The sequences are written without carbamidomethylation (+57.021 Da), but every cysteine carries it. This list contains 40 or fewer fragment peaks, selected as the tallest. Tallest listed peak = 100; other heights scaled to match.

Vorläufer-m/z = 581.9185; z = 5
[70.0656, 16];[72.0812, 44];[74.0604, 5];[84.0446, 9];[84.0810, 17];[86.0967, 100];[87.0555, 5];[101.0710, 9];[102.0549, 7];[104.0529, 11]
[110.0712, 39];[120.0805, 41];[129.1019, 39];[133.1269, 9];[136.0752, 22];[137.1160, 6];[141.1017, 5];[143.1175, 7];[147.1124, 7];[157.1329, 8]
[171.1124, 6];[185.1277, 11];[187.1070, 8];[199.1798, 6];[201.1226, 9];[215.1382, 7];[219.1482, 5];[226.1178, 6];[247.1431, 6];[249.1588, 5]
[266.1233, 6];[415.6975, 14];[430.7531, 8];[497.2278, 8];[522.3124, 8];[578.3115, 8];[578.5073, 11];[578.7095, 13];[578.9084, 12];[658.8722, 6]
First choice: HQAQIDHYLGLANKNVKDAMAKIQAK, probability 0.90
PTMs: none
Theoretical neutral mass: 2904.5392 Da
Precursor error: +5.8 ppm
Intensity explained: 76%
Source protein: Reticulon-4 (RTN4, Q9NQC3)
Peak assignments:
ion	m/z
Imm-V	72.08
y1^2	74.06
Imm-Q-NH3	84.04
Imm-K-NH3	84.08
Imm-L/I	86.10
Imm-N	87.06
Imm-Q	101.07
Imm-M	104.05
Imm-H	110.07
y1-H2O	129.10
Imm-Y	136.08
int. LG-CO	143.12
y1	147.11
int. LA-CO	157.13
int. LG	171.11
int. LA	185.13
y2-NH3	201.12
b2	266.12
b7^2	415.70
y8^2	430.75
b8^2	497.23
b5	578.31
prec-NH3^5	578.51
prec-NH3^5 iso1	578.71
prec-NH3^5 iso2	578.91
y12^2	658.87

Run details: Organism of origin: Homo sapiens. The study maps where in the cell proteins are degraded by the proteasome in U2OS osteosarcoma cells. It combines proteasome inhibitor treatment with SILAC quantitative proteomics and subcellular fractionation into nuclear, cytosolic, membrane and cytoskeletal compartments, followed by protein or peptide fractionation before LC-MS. Recorded for this sample: strain: U2OS; material: cells; method: SILAC labelling, Q Exactive. The digest was prepared with trypsin. Spectra were acquired by HCD fragmentation.